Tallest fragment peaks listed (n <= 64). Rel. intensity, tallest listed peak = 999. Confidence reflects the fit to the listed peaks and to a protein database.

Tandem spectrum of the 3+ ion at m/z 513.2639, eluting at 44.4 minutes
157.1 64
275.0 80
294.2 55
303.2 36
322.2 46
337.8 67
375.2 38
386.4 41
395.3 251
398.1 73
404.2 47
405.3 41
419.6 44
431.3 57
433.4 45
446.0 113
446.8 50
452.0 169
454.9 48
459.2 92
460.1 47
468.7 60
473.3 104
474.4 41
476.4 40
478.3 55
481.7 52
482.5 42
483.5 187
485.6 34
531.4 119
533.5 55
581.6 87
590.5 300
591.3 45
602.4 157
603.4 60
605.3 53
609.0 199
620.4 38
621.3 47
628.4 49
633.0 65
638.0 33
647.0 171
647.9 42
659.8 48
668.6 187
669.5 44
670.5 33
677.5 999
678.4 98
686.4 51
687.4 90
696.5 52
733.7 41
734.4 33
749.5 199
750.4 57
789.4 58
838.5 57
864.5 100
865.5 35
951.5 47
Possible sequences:
* AIHHQSDFENIVK, 99%
Chemical formula: C68H104N20O21
Backbone bonds with an ion: 10 of 12
Source protein: Large ribosomal subunit protein bL20 (rplT, Q601E4)
Cleavage: one end was not made by the enzyme
Peak labels:
y4: 473.3
y5 +E: 602.4
y6 +F: 749.5
y7 +D: 864.5
y8 +S: 951.5
y8 2+: 476.4
y10 2+ +HQ: 609.0
y11 2+ +H: 677.5
y11 3+: 452.0
b3 +AIH: 322.2
b6 2+ +HQS: 337.8
b7 +D: 789.4
b7 2+: 395.3
b10 2+ +FEN: 590.5
b11 2+ +I: 647.0
b12 2+ +V: 696.5
y9-H2O 2+: 531.4
y11-H2O 2+: 668.6
b12-H2O 2+: 687.4
a2: 157.1
y4 M+1: 474.4
y5 M+1: 603.4
y6 M+1: 750.4
y7 M+1: 865.5

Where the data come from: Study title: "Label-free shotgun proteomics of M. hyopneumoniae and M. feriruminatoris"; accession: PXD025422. Species in the dataset: Mesomycoplasma hyopneumoniae 232 and Mycoplasma feriruminatoris. The proteins underwent trypsin digestion. Instrument: LTQ Orbitrap Velos (fragmentation by CID). Fragment masses are of low resolution, good to about 0.5 m/z.